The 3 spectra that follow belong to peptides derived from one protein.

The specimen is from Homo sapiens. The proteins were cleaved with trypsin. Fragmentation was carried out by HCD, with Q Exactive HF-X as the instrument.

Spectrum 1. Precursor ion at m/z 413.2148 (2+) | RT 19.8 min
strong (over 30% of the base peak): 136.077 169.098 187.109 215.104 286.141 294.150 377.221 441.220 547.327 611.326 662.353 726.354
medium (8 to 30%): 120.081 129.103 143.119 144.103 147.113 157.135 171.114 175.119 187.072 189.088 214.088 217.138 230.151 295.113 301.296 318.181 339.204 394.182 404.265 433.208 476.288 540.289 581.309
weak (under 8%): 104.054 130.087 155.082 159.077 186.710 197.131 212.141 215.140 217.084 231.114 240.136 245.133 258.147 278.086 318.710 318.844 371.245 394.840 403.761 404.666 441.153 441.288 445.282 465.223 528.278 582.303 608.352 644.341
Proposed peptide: VDAVFM(+15.99)K
Probability: 99%
Identified fragments: 147.113 = y1; 294.150 = y2; 441.220 = y3; 540.289 = y4; 611.326 = y5; 726.354 = y6; 215.104 = b2; 286.141 = b3; 129.103 = y1-H2O; 130.087 = y1-NH3; 230.151 = y2-CH4SO; 377.221 = y3-CH4SO; 476.288 = y4-CH4SO; 547.327 = y5-CH4SO; 662.353 = y6-CH4SO; 187.109 = a2; 258.147 = a3; 143.119 = int(AV-CO); 159.077 = int(DA-CO); 171.114 = int(AV); 187.072 = int(DA); 295.113 = int(FM(+15.99)); 318.181 = int(AVF); 394.182 = int(VFM(+15.99)); 433.208 = int(DAVF); 465.223 = int(AVFM(+15.99)); 104.054 = immonium M; 120.081 = immonium F

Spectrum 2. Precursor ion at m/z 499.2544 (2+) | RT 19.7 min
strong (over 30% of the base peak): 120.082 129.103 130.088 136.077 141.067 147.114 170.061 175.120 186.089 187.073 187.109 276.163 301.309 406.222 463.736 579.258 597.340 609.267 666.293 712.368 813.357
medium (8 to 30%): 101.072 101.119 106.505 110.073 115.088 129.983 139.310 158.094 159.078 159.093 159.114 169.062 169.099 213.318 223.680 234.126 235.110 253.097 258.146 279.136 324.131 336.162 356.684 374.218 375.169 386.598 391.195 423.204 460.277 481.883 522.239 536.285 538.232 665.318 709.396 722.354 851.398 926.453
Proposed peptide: ADVDHAIEK
Probability: 99%
Identified fragments: 147.114 = y1; 460.277 = y4; 597.340 = y5; 712.368 = y6; 356.684 = y6^2+; 406.222 = y7^2+; 463.736 = y8^2+; 187.073 = b2; 538.232 = b5; 609.267 = b6; 722.354 = b7; 851.398 = b8; 129.103 = y1-H2O; 130.088 = y1-NH3; 169.062 = b2-H2O; 159.078 = a2; 258.146 = a3; 324.131 = int(DHA); 423.204 = int(VDHA); 110.073 = immonium H

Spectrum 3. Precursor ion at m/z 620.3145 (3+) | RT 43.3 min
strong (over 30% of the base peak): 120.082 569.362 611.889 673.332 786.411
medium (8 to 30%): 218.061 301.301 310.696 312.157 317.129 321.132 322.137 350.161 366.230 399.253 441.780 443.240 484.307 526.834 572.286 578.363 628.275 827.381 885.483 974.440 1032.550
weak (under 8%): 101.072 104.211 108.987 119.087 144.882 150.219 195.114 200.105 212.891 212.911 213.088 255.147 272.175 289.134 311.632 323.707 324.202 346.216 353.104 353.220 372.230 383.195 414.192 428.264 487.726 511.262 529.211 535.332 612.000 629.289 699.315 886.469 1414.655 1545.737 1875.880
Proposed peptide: C(+57.02)GVPDVAQFVLTEGNPR
Probability: 99%
Identified fragments: 272.175 = y2; 443.240 = y4; 572.286 = y5; 673.332 = y6; 786.411 = y7; 885.483 = y8; 1032.550 = y9; 218.061 = b2; 317.129 = b3; 529.211 = b5; 628.275 = b6; 699.315 = b7; 827.381 = b8; 974.440 = b9; 255.147 = y2-NH3; 289.134 = a3; 200.105 = int(AQ); 213.088 = int(PD); 312.157 = int(VPD); 383.195 = int(PDVA); 101.072 = immonium Q; 120.082 = immonium F

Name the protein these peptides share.
Interstitial collagenase (MMP1, P03956).

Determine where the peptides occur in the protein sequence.
CGVPDVAQFVLTEGNPR (92-108), ADVDHAIEK (128-136), VDAVFMK (426-432).

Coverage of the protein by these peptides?
33 of 469 residues; coverage 7%.